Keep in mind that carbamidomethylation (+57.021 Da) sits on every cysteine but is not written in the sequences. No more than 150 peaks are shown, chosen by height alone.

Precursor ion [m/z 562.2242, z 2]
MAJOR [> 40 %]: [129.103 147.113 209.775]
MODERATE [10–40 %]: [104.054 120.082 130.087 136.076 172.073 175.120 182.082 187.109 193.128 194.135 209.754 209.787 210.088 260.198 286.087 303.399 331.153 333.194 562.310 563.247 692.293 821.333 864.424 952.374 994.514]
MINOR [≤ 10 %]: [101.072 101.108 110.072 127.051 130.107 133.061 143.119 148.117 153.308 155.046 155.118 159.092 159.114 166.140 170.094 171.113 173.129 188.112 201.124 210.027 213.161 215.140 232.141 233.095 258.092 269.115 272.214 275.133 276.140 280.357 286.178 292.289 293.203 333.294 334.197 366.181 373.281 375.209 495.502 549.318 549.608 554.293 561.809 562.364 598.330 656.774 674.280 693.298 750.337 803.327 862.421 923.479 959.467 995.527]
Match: GNMEEDDWK
Reliability: very high
Modifications: none
Elemental formula: C46H66N12O19S
Theoretical neutral mass: 1122.4288 Da
Mass error: +4.5 ppm
Matched intensity: 31%
Cleavages seen: 5 of 8
Termini: one end was not made by the enzyme
Order taken from the database: G1-N2, E5-D7
Fragment ions:
m/z 101.11: K immonium
m/z 104.05: M immonium
m/z 129.10: y(1)-18
m/z 130.09: y(1)-17
m/z 130.11: y(1)-18 isotope
m/z 147.11: y(1)
m/z 148.12: y(1) isotope
m/z 155.05: b(2)-17
m/z 159.09: W immonium
m/z 172.07: b(2)
m/z 286.09: b(3)-17
m/z 333.19: y(2)
m/z 334.20: y(2) isotope
m/z 674.28: y(5)-18
m/z 692.29: y(5)
m/z 693.30: y(5) isotope
m/z 803.33: y(6)-18
m/z 821.33: y(6)
m/z 952.37: y(7)

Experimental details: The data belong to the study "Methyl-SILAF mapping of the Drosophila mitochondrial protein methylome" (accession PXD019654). Taxon: Drosophila melanogaster. enzyme=trypsin. Fragmented using HCD.